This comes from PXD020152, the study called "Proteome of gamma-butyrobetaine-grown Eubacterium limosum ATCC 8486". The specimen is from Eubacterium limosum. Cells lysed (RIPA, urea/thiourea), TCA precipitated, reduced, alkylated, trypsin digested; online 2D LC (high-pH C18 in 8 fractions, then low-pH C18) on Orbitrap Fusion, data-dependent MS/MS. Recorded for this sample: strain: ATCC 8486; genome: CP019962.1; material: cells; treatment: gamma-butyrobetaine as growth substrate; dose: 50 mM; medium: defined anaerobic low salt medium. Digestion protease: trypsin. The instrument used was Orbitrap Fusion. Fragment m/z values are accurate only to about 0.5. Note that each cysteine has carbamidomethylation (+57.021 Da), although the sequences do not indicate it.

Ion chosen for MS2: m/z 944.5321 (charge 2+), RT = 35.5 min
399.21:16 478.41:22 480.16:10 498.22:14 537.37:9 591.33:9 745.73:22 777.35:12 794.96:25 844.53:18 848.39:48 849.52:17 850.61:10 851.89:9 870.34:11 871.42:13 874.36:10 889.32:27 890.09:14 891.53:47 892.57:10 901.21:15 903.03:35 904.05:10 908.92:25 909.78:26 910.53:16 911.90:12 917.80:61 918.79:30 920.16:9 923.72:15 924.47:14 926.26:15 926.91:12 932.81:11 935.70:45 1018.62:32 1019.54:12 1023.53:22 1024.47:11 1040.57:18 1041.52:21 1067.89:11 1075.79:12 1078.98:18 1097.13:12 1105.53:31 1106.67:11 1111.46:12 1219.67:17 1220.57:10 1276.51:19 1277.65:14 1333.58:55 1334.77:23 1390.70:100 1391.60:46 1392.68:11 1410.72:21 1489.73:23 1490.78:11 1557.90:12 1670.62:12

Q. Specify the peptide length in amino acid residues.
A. Its length is 20 residues.

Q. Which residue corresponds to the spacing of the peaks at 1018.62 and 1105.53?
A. The match is serine (S): gap 86.91, residue mass 87.03.

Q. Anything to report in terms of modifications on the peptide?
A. Nope.

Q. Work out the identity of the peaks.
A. 591.33 [y5]; 777.35 [y7]; 848.39 [y8]; 1018.62 [y10]; 1105.53 [y11]; 1219.67 [y12]; 1276.51 [y13]; 1333.58 [y14]; 1390.70 [y15]; 1489.73 [y16]; 794.96 [y17²⁺]; 844.53 [y18²⁺]; 399.21 [b4]; 498.22 [b5]; 870.34 [b10]; 1040.57 [b12]; 1111.46 [b13]; 1410.72 [b16]; 1557.90 [b17]; 480.16 [b5-H2O]; 537.37 [b6-H2O]; 1023.53 [b12-NH3]; 935.70 [p-H2O²⁺]; 849.52 [y8+i]; 1019.54 [y10+i]; 1024.47 [b12-NH3+i]; 1106.67 [y11+i]; 1220.57 [y12+i]; 1277.65 [y13+i]; 1334.77 [y14+i]; 1391.60 [y15+i]; 1490.78 [y16+i]

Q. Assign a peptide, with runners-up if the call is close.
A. {"TVVVVGGGNSAVADALFLAK": "99%"}

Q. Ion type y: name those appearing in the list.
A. y5, y7, y8, y10, y11, y12, y13, y14, y15, y16, y17 and y18.

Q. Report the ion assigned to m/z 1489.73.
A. Identity of m/z 1489.73: y16 - the last 16 residues (VGGGNSAVADALFLAK), charge 1+.

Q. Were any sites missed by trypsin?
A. None were missed.